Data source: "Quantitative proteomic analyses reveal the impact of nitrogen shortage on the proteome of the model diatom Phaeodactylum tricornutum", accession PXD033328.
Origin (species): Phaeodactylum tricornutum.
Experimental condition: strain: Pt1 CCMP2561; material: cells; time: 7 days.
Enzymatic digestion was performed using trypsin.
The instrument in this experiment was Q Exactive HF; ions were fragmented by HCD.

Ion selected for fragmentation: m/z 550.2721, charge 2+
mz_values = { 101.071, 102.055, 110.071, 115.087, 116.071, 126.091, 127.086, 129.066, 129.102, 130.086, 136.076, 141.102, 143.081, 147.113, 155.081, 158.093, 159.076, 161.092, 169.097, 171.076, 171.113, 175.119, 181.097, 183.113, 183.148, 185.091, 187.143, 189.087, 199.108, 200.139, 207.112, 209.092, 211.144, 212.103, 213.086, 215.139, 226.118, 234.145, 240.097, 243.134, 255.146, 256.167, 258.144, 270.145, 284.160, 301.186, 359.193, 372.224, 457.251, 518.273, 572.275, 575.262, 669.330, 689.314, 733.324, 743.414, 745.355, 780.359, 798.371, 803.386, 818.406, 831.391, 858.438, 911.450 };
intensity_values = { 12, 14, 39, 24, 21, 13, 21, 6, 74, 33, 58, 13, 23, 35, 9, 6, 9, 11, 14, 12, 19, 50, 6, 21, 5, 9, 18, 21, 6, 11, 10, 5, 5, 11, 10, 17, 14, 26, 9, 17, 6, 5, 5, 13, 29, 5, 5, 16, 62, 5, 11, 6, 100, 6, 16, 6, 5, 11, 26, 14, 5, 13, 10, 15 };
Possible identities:
  STIEPDGAGPR, probability 99%
Modifications: none | Elemental formula: C45H74N14O18 | Calculated monoisotopic mass: 1098.5306 Da | Bonds covered: 6 of 10 | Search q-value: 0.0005 | Measured neutral mass: 1098.530 Da
What each peak is: {"102.055": "immonium E", "158.093": "y1-NH3", "161.092": "a2", "171.076": "b2-H2O", "175.119": "y1", "189.087": "b2", "226.118": "internal AGP", "255.146": "y2-NH3", "284.160": "b3-H2O", "457.251": "y5", "572.275": "y6", "669.330": "y7", "780.359": "y8-H2O", "798.371": "y8", "911.450": "y9"}